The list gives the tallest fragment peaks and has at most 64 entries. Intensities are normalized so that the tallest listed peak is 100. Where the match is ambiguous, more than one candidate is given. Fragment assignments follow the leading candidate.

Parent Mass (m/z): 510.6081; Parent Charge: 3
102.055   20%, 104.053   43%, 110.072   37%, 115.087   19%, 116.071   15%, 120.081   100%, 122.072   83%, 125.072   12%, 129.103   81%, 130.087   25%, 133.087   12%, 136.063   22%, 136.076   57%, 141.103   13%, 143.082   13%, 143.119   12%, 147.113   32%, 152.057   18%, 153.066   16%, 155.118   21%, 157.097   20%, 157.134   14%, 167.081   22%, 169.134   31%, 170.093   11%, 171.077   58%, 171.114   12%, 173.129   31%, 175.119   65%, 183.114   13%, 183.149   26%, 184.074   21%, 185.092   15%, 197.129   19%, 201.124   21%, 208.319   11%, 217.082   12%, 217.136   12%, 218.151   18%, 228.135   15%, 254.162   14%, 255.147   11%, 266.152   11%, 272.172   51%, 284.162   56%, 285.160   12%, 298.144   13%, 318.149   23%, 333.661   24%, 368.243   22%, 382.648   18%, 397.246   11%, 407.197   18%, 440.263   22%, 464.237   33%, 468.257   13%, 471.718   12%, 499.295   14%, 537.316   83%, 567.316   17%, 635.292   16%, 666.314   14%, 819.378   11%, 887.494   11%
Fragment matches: y1 +R (175.119), y2 +P (272.172), y5 +PVS(ph) (635.292), y5++ (318.149), b2 +SP (185.092), y2-H2O (254.162), y2-NH3 (255.147), y4-H3PO4 (440.263), y5-H3PO4 (537.316), b2-H2O (167.081), a2 (157.097), int. SVP-H2O (266.152), int. SVP (284.162), int. VPLS (397.246)
Call: SPSKVPLSVPVS(ph)PR
Posterior probability: 0.90
PTMs: phosphorylation on S12
Molecular formula: C65H113N18O22P
Monoisotopic mass: 1528.8014 Da
Protein match: Kinesin (NCU00927, Q7SFC0)
Position in protein: 1072-1085

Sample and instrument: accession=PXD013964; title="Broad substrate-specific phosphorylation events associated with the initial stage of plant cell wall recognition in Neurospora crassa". The material is from Neurospora crassa. enzyme=trypsin. Recorded on Q Exactive.